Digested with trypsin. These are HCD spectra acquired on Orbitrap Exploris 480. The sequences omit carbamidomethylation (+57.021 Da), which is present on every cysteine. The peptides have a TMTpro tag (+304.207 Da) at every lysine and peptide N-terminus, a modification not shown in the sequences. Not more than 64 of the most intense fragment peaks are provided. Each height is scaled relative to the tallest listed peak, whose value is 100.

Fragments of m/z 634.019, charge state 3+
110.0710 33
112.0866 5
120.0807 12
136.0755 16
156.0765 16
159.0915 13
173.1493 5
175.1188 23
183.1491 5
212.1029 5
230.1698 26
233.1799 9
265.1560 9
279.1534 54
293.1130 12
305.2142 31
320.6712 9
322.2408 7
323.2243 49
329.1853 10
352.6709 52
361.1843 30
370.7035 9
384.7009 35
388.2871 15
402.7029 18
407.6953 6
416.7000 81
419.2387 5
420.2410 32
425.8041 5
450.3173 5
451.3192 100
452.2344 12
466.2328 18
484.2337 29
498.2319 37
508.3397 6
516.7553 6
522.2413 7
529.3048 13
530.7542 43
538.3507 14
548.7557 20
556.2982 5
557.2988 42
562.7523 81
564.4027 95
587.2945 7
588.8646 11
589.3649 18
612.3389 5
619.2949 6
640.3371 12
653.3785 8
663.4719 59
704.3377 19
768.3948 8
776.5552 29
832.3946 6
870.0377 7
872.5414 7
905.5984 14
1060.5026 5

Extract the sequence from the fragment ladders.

The precursor at m/z 634.019 with charge 3+ has a neutral mass of 1899.035 Da.

y-ion series, C-terminus onward, starting at 19.018 (water plus a proton):
y1 451.3192: +432.3014 = K(+304.21)
y2 564.4027: +113.0835 = L/I
y3 663.4719: +99.0692 = V
y4 776.5552: +113.0833 = L/I
y5 905.5984: +129.0432 = E
Whole peptide (MH+) minus the last y ion: 994.44 = a gap that this step does not resolve

Here is the b series, read from the N-terminus and starting from a proton (1.007):
b1 420.2410: +419.2337 = possibly D, after taking off the terminal +304.21
b2 557.2988: +137.0578 = H
b3 704.3377: +147.0389 = M(+15.99)
b4 832.3946: +128.0569 = Q

Given the precursor mass, the b ion at 832.3946 and the y ion at 905.5984 break bonds that are 163.06 apart: Y

These singly charged ions give only part of the sequence: {419.2337}HM[Oxidation]QYELVLK. Each L may be isoleucine.

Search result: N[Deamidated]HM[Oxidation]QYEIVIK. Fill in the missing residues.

The gap of 419.2337 is [TMTpro]-N[Deamidated], calculated 419.234.
Whole peptide: calculated 1899.042 Da, measured 1899.035.

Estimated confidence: almost certain, 99%
Annotated peaks:
451.3192,y1
564.4027,y2
562.7523,b6++
416.7000,b4++
663.4719,y3
279.1534,b2++
352.6709,b3++
557.2988,b2
498.2319,b5++
110.0710,imm(H)
420.2410,b1
305.2142,intact tag
776.5552,y4
704.3377,b3
136.0755,imm(Y)
905.5984,y5
529.3048,a2
293.1130,int(YE)
640.3371,b3-CH4SO
768.3948,b4-CH4SO
407.6953,b4-H2O++
619.2949,b7++
832.3946,b4
1060.5026,b6-CH4SO